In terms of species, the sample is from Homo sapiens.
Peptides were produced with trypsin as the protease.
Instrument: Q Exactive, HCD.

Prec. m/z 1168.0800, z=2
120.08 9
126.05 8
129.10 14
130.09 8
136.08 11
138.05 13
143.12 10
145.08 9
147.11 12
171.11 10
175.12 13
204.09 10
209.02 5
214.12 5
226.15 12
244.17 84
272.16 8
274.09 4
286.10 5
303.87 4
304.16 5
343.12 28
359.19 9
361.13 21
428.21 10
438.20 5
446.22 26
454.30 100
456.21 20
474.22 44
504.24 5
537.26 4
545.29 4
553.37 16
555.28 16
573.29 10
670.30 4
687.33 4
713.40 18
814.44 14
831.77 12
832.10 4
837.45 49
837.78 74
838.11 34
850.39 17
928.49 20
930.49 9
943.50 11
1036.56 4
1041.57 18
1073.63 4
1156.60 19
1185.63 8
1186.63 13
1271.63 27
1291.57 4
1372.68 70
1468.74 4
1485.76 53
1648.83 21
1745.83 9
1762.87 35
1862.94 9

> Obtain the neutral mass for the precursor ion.
2334.145 Da = 2 × (m/z − 1.00728).

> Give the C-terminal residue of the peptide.
That is lysine (K).

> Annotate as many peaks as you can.
129.10 [y1-18]; 130.09 [y1-17]; 136.08 [immonium Y]; 143.12 [int GL-28]; 147.11 [y1]; 171.11 [int GL]; 214.12 [int VN]; 226.15 [y2-18]; 244.17 [y2]; 272.16 [int TGL]; 286.10 [b3-18]; 343.12 [b4-18]; 359.19 [int STGL]; 361.13 [b4]; 446.22 [a5]; 454.30 [y4]; 456.21 [b5-18]; 474.22 [b5]; 545.29 [a6]; 553.37 [y5]; 555.28 [b6-18]; 573.29 [b6]; 670.30 [b7-17]; 687.33 [b7]; 713.40 [y6]; 814.44 [y7]; 850.39 [b8]; 928.49 [y8]; 1041.57 [y9]; 1156.60 [y10]; 1271.63 [y11]; 1372.68 [y12]; 1468.74 [y13-17]; 1485.76 [y13]; 1648.83 [y14]; 1745.83 [y15-17]; 1762.87 [y15]

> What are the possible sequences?
DSTGLVNYLTDDLNTC(cam)VPLPK (99%)

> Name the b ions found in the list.
b4, b5, b6, b7 and b8.

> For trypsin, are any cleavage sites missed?
No missed cleavages.

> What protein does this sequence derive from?
Ankyrin-2 (ANK2, Q01484), residues 1632 to 1652.